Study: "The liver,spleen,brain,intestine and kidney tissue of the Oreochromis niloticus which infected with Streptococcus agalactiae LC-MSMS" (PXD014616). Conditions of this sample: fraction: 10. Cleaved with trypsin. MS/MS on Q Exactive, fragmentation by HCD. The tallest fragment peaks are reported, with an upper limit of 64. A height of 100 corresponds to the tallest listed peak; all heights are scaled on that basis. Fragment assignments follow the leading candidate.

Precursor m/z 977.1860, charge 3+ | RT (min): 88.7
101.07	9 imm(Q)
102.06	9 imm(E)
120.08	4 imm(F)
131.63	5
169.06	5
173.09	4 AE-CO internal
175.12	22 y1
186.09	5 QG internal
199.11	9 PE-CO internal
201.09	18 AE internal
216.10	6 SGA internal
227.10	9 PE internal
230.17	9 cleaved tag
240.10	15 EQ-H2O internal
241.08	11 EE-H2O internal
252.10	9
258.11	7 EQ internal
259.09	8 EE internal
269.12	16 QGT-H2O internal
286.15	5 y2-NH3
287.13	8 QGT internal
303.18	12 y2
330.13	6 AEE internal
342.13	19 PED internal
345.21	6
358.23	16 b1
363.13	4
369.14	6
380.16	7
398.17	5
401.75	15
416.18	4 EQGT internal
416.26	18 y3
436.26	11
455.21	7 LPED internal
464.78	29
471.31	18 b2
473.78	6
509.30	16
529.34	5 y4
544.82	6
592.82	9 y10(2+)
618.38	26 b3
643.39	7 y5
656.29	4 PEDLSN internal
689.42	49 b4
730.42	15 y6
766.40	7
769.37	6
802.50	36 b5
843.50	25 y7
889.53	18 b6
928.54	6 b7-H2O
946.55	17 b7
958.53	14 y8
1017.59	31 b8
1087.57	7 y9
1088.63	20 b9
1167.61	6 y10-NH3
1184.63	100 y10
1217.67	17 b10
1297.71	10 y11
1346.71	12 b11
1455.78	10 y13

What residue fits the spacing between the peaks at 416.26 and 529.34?
Spacing 113.08 -> leucine or isoleucine (L/I), residue mass 113.08.

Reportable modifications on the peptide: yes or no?
Yes, list a TMT 6/10/11-plex tag on the N-terminus.

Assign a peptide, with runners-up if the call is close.
[+229.1629]-QLFALSGAAEEQGTLPEDLSNIIQR
Confidence: confident, 99%

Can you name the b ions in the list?
b1, b2, b3, b4, b5, b6, b7, b8, b9, b10 and b11.